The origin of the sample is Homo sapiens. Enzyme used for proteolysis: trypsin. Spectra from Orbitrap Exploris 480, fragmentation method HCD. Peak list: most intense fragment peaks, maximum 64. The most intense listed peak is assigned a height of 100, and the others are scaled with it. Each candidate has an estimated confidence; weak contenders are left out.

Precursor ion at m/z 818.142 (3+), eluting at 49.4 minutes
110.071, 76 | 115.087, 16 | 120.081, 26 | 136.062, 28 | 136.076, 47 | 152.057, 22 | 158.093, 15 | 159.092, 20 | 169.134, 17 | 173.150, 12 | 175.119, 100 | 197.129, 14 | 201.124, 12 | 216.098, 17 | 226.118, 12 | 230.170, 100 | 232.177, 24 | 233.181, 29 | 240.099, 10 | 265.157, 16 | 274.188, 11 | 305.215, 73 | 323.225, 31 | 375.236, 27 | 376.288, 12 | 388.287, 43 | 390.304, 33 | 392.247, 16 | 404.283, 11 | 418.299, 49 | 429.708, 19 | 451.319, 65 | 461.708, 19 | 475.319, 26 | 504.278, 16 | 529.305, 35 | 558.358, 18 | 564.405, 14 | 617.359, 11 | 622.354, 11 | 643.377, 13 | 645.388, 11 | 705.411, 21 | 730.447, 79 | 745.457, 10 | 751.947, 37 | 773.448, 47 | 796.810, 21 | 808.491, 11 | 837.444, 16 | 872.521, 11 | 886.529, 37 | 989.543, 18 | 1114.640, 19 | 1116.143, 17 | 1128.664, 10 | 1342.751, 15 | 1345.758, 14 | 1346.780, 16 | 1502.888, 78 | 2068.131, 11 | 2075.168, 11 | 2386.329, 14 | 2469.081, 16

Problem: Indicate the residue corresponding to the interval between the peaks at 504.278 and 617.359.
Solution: The difference is 113.081, which corresponds to leucine or isoleucine (L/I), residue mass 113.084.

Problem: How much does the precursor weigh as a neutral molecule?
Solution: The neutral mass is 2451.404 Da, from (m/z − 1.00728) × 3.

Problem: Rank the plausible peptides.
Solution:
#1 (+304.21)-LGM(+15.99)SQIPQK(+304.21)DLLETVR	99%

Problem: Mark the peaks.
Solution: y1 175.119 | y2 274.188 | y3 375.236 | y4 504.278 | y5 617.359 | y6 730.447 | y10 1502.888 | y10^2 751.947 | y11^2 808.491 | y12^2 872.521 | y14^2 989.543 | b1 418.299 | b2 475.319 | b3 622.354 | b5 837.444 | y1-NH3 158.093 | b3-CH4SO 558.358 | b4-CH4SO 645.388 | b5-CH4SO 773.448 | b6-CH4SO 886.529 | a1 390.304 | parent-CH4SO^3 796.810 | tag ion 305.215